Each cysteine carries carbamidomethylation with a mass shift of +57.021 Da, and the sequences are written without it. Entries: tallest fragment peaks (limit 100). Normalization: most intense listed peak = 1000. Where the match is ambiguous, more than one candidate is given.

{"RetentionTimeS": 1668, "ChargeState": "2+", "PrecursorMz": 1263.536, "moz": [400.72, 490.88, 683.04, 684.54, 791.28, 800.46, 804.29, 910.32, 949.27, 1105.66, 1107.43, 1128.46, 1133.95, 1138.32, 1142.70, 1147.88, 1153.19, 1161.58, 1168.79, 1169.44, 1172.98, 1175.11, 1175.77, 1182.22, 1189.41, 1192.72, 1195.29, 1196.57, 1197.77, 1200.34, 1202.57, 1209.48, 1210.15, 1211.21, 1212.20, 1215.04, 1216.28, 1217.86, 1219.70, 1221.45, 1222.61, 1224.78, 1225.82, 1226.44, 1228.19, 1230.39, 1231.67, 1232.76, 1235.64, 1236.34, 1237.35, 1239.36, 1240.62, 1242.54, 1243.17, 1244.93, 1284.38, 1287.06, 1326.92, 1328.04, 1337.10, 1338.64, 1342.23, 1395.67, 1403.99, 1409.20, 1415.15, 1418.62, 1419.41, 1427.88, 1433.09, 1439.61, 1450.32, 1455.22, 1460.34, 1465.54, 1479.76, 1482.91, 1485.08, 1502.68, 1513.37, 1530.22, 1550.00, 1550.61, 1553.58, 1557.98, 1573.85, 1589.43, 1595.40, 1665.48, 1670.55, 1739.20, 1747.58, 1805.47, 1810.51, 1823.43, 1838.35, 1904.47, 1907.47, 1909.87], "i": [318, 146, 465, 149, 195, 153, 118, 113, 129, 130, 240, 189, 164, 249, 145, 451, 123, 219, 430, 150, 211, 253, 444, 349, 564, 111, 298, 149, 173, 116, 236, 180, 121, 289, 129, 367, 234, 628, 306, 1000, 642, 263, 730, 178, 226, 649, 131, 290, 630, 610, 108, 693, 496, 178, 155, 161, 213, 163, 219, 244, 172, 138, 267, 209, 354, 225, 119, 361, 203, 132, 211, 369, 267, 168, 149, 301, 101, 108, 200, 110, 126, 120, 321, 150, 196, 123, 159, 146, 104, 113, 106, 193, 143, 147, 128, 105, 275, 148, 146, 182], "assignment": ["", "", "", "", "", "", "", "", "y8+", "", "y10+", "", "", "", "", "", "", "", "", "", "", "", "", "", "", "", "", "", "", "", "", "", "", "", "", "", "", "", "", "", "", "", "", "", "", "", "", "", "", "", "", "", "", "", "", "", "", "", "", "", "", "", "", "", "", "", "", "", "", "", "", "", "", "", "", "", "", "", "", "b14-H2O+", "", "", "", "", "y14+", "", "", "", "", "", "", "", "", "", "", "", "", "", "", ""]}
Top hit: SGENEAQKEDSEDTGELSESQEK (90%)
Formula: C98H156N28O50; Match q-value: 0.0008

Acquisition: Proteins were subjected to digestion with trypsin. Fragmentation used: CID. Expect fragment mass errors of up to 0.5 m/z.